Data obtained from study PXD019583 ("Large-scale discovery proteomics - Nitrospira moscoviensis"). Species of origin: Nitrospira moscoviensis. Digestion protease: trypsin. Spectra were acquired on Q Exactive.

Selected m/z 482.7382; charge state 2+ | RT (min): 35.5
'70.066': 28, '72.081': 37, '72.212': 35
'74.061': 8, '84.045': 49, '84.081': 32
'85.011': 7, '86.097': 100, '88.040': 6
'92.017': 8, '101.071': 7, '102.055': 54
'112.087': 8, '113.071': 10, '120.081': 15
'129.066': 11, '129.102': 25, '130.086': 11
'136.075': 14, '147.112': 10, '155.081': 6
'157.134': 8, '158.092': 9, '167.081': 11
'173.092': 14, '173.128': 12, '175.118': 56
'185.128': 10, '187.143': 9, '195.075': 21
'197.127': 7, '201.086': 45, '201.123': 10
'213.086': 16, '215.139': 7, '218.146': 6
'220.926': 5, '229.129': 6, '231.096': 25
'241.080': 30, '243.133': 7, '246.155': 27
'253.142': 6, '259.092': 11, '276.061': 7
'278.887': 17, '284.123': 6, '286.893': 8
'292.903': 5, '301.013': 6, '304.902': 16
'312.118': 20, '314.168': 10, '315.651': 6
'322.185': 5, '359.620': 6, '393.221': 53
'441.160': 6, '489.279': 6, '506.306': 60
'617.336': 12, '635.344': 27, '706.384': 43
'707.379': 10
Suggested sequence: EEAELFAR
Reliability: almost certain, 99%
Modified residues: none; Theoretical neutral mass: 963.4662 Da; Precursor mass error: -4.5 ppm; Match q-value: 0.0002; Observed mass: 963.462 Da
Fragment assignments: 84.045 Imm-E-H2O | 86.097 Imm-L/I | 102.055 a1 | 112.087 Imm-R-NH3 | 120.081 Imm-F | 158.092 y1-NH3 | 173.092 internal-EA-CO | 175.118 y1 | 201.086 internal-EA | 215.139 internal-EL-CO | 229.129 y2-NH3 | 231.096 a2 | 241.080 b2-H2O | 243.133 internal-EL | 246.155 y2 | 259.092 b2 | 312.118 b3-H2O | 314.168 internal-AEL | 393.221 y3 | 441.160 b4-H2O | 489.279 y4-NH3 | 506.306 y4 | 617.336 y5-H2O | 635.344 y5 | 706.384 y6